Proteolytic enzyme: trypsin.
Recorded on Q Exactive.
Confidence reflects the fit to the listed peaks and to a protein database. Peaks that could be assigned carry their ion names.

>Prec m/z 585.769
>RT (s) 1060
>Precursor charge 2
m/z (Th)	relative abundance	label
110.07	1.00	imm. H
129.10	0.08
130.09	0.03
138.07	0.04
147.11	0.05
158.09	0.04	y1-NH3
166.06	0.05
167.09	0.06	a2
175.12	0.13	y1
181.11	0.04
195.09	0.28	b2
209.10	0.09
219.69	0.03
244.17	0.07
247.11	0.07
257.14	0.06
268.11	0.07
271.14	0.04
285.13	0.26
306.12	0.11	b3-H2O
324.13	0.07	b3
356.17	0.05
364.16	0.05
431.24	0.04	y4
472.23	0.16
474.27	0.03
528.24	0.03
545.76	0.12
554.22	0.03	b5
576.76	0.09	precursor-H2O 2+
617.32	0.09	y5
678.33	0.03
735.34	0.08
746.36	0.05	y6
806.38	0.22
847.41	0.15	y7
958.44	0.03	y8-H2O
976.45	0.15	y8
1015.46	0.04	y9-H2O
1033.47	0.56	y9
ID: HGETEWNAAR
Confidence: very strong, 99%
Runners-up: none in contention
Formula: C49H71N17O17; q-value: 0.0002; Precursor neutral mass: 1169.523 Da